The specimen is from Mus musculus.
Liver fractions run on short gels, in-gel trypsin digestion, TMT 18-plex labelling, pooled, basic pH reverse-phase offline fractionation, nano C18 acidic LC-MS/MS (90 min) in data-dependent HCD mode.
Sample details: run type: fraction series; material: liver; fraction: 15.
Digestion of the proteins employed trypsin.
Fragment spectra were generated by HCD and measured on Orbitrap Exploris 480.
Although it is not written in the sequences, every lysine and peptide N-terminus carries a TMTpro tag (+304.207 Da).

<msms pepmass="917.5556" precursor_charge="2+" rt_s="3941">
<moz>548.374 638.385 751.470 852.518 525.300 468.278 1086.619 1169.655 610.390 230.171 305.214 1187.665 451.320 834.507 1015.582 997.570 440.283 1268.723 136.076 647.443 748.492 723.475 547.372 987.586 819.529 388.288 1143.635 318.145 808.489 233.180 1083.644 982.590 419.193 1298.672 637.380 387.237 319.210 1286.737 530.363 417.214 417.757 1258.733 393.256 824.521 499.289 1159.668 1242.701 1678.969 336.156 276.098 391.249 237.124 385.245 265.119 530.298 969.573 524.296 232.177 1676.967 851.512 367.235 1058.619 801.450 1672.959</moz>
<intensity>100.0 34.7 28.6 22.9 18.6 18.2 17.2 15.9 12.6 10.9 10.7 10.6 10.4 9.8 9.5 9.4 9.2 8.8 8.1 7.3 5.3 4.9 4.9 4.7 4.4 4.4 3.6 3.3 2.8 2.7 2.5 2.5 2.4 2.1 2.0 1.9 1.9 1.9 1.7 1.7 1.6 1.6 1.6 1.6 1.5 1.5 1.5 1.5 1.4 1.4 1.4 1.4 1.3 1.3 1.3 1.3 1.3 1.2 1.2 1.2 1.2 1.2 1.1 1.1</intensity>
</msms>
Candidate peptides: {"YGLLTYATVPK": 0.99}
Modified residues: only the fixed ones
Residues the ladder does not order: none
Fragment ions: Imm-Y (136.076), int TY-CO (237.124), int TY (265.119), whole tag (305.214), int TYA-H2O (318.145), int TYA (336.156), int GLLT (385.245), a1 (440.283), y1 (451.320), b1 (468.278), b2 (525.300), y2-H2O (530.363), y2 (548.374), a3 (610.390), b3 (638.385), y3 (647.443), a4 (723.475), y4 (748.492), b4 (751.470), y5 (819.529), a5 (824.521), b5-H2O (834.507), b5 (852.518), y6 (982.590), a6 (987.586), b6-H2O (997.570), b6 (1015.582), a7 (1058.619), y7 (1083.644), b7 (1086.619), a8 (1159.668), b8-H2O (1169.655), b8 (1187.665), a9 (1258.733), b9-H2O (1268.723), b9 (1286.737)